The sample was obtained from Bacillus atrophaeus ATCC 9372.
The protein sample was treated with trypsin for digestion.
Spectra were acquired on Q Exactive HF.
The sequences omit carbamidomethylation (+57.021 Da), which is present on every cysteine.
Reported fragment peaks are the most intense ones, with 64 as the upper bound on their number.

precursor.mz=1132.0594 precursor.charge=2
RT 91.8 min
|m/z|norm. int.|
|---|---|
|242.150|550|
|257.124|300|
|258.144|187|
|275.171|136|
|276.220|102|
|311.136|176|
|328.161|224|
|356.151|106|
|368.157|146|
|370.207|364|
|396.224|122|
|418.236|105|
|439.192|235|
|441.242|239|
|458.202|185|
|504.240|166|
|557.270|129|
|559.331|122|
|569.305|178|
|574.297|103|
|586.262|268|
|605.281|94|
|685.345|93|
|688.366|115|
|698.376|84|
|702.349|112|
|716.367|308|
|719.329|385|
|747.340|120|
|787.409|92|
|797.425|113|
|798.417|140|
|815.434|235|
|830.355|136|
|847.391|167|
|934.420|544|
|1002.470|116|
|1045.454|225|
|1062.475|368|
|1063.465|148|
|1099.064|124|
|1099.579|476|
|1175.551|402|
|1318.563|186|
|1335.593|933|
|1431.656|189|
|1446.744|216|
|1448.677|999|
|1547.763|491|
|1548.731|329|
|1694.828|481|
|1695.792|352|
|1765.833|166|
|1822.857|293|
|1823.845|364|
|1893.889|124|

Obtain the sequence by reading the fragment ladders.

Taking the precursor at m/z 1132.0594 with its charge of 2+, we get a neutral mass of 2262.104 Da.

y series (read from the C-terminus; start 19.018, water plus a proton):
y2 275.171: +256.153 = a gap, perhaps K + Q
y4 504.240: +229.069 = a gap, perhaps D + N
y5 605.281: +101.041 = T
y6 719.329: +114.048 = N
y7 847.391: +128.062 = Q
y8 934.420: +87.029 = S
y9 1062.475: +128.055 = Q
y10 1175.551: +113.076 = L/I
y11 1335.593: +160.042 = C(+57.02)
y12 1448.677: +113.084 = L/I
y13 1547.763: +99.086 = V
y14 1694.828: +147.065 = F
From the last y ion to the intact peptide (MH+): 568.28 = residues not identified by this step

The b series goes from the N-terminus, and its starting value is a proton (1.007):
b2 242.150: +241.143 = a gap, perhaps L/I + Q
b3 370.207: +128.057 = Q
b4 441.242: +71.035 = A
b 569.305: +128.063 = a gap, perhaps Q, or A + G
b 716.367: +147.062 = F
b 815.434: +99.067 = V

That gives <241.143>QA<128.063>FVLCLQSQNT<229.069><256.153>; these steps do not settle the rest. Each L may be isoleucine.

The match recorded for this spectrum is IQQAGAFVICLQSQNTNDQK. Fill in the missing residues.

The gap of 241.143 is IQ, calculated 241.143.
The gap of 128.063 is GA, calculated 128.059.
The gap of 229.069 is ND, calculated 229.070.
The gap of 256.153 is QK, calculated 256.154.
Total: 2262.106 Da calculated, 2262.104 Da from the precursor.

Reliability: 0.99
Explained peaks: 242.150 is b2 | 257.124 is int QQ | 258.144 is y2-NH3 | 275.171 is y2 | 328.161 is int QQA | 370.207 is b3 | 441.242 is b4 | 504.240 is y4 | 569.305 is b6 | 605.281 is y5 | 698.376 is b7-H2O | 716.367 is b7 | 719.329 is y6 | 797.425 is b8-H2O | 798.417 is b8-NH3 | 815.434 is b8 | 830.355 is y7-NH3 | 847.391 is y7 | 934.420 is y8 | 1002.470 is y18-H2O++ | 1045.454 is y9-NH3 | 1062.475 is y9 | 1175.551 is y10 | 1318.563 is y11-NH3 | 1335.593 is y11 | 1431.656 is y12-NH3 | 1448.677 is y12 | 1547.763 is y13 | 1694.828 is y14 | 1765.833 is y15 | 1822.857 is y16 | 1823.845 is y16 isotope | 1893.889 is y17